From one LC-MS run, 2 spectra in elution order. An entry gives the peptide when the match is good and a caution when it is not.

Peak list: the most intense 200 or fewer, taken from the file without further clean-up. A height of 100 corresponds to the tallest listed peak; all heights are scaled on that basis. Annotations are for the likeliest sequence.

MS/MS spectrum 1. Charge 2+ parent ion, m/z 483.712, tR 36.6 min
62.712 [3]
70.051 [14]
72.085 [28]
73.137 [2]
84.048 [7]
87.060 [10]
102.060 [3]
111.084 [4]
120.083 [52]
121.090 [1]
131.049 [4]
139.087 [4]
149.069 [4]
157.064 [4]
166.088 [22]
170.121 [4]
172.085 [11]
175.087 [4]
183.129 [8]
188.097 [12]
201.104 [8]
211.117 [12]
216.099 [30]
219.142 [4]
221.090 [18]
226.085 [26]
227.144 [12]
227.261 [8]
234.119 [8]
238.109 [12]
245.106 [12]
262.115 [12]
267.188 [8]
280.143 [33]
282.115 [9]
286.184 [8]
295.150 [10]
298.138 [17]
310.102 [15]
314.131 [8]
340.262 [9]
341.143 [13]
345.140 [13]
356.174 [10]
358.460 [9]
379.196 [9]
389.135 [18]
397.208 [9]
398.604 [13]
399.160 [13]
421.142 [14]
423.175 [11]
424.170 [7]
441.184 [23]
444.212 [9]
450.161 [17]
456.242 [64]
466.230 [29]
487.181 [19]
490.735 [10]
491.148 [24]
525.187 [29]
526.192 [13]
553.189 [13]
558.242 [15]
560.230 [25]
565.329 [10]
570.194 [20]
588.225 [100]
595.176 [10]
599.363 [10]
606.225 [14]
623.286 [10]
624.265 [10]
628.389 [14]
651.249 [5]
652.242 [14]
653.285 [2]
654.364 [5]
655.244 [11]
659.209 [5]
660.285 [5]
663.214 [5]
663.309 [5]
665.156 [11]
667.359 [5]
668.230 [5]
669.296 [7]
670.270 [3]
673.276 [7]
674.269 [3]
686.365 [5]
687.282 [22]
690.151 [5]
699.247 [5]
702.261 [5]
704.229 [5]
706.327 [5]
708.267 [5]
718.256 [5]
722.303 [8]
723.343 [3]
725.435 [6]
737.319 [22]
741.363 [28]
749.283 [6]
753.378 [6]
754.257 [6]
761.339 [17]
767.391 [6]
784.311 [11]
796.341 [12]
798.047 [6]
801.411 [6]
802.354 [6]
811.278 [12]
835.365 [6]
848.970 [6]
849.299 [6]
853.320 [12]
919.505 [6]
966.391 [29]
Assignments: none
Top candidate: unidentified

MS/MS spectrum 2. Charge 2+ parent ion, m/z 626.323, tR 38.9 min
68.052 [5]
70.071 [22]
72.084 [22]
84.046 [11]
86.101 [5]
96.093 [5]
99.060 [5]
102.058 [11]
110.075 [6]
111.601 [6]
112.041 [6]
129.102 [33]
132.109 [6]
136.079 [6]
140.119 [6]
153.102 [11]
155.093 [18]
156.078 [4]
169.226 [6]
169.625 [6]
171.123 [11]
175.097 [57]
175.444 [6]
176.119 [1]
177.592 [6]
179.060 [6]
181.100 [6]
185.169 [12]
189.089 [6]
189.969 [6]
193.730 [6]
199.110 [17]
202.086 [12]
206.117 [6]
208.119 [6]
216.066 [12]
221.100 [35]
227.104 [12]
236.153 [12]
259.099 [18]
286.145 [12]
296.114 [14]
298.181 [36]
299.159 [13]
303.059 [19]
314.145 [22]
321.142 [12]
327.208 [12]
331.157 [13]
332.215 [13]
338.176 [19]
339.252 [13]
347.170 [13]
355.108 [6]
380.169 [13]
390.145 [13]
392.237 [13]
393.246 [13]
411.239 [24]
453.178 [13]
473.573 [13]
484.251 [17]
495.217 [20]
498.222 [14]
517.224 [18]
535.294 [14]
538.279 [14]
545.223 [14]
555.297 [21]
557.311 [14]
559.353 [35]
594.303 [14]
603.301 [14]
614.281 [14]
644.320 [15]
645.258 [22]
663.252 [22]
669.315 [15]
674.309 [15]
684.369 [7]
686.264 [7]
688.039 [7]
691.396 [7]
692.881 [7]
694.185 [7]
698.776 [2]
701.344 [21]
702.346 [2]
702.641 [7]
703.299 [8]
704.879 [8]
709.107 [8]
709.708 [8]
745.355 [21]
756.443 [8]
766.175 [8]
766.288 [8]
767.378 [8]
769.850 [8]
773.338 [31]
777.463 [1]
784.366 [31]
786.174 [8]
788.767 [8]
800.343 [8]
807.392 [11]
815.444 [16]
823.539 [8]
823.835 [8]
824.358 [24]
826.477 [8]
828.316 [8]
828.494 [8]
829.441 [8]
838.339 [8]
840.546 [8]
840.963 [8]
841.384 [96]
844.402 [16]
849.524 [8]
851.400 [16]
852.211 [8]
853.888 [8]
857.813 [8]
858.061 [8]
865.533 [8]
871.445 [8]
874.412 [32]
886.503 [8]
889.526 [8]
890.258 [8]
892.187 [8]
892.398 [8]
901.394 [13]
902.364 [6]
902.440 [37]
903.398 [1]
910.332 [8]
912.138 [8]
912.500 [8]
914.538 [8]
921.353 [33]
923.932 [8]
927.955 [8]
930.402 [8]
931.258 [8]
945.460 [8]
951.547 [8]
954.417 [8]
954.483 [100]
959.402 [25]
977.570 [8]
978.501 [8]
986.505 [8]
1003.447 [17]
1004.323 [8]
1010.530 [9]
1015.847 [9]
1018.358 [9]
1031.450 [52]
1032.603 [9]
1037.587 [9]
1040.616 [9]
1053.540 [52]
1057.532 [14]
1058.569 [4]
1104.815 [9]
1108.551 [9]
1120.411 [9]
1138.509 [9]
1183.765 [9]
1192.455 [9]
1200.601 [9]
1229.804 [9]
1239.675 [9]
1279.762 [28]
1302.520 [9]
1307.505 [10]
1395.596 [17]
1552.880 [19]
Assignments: none
Top candidate: no reliable match

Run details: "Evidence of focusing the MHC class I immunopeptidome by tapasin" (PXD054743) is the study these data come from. Organism: Homo sapiens. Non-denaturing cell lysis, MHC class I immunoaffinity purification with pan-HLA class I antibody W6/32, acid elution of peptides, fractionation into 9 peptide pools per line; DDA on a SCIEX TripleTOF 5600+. Sample conditions: strain: LCL 721.220; material: B-lymphoblast cell line; genotype: HLA-B*44:05 with tapasin; extract: MHC class I immunoaffinity purified peptides, acid eluted; fraction: 1. No digest: the peptides were measured without adding a protease. Instrument = TripleTOF 5600.